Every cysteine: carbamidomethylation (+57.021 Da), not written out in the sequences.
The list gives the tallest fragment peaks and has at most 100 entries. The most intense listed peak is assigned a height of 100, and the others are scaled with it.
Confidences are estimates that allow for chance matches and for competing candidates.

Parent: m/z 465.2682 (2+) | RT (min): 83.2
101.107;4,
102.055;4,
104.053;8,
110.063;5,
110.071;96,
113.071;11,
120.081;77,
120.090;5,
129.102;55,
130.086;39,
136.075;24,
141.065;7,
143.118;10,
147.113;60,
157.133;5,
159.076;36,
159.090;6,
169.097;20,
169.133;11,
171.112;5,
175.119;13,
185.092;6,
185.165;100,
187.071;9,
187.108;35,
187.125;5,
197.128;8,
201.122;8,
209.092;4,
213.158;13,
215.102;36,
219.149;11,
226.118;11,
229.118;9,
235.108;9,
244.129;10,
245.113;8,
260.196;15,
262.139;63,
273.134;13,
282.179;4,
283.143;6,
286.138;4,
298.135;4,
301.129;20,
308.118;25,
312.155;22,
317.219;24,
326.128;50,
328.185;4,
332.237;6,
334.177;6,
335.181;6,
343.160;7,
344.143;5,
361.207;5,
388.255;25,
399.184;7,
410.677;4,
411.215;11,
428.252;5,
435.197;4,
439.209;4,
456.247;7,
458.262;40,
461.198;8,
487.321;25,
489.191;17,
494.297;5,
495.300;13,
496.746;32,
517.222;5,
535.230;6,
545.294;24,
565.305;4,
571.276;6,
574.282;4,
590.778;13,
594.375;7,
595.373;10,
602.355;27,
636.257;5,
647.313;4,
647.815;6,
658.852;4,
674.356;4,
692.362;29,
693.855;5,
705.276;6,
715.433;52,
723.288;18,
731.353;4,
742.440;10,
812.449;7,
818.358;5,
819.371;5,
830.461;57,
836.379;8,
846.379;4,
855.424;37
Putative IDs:
#1 VDLDVAGLK 99%
Modified residues: none
Elemental formula: C41H72N10O14
Calculated mass: 928.5229 Da
Explained intensity: 29%
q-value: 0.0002
Species: Mus musculus
Measured neutral mass: 928.522 Da
Peak labels:
y1	147.113
y2	260.196
y3	317.219
y4	388.255
y5	487.321
y6	602.355
y7	715.433
y8	830.461
b2	215.102
b3	328.185
y1-H2O	129.102
y1-NH3	130.086
y8-H2O	812.449
a2	187.108
DVA internal	286.138
DVAG internal	343.160
DLD internal	344.143
immonium K	101.107

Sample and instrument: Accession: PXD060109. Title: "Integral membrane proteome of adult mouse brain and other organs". Taxon: Mus musculus. Experimental condition: genotype: wild type; material: kidney; extract: integral membrane fraction (carbonate-extracted); time: adult. Cleaved with trypsin.